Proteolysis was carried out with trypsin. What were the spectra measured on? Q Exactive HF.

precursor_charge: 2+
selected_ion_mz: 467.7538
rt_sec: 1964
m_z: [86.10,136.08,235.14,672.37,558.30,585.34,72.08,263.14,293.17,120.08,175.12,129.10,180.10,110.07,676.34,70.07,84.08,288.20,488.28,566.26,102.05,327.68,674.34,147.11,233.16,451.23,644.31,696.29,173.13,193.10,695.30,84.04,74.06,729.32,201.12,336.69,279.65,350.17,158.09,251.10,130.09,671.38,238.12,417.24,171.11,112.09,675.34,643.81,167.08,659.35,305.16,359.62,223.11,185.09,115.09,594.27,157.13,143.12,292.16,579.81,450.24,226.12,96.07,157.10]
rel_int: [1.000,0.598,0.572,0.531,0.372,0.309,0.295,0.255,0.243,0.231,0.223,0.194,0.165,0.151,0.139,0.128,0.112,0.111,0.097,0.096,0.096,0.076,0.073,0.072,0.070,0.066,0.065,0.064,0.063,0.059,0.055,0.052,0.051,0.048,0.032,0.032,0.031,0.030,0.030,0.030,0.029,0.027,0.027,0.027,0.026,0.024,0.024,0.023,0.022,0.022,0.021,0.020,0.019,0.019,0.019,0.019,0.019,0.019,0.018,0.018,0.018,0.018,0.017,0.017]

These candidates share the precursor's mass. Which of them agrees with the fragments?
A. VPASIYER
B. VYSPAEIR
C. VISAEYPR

Candidate B: VYSPAEIR.

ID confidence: secure
Ion assignments:
70.07 imm(P)
72.08 imm(V)
84.04 imm(E-H2O)
86.10 imm(L/I)
102.05 imm(E)
112.09 imm(R-NH3)
136.08 imm(Y)
157.10 int SP-CO
158.09 y1-NH3
167.08 int SP-H2O
175.12 y1
185.09 int SP
223.11 int YS-CO
235.14 a2
251.10 int YS
263.14 b2
288.20 y2
293.17 y5++
327.68 y6-H2O++
336.69 y6++
350.17 b3
417.24 y3
488.28 y4
585.34 y5
672.37 y6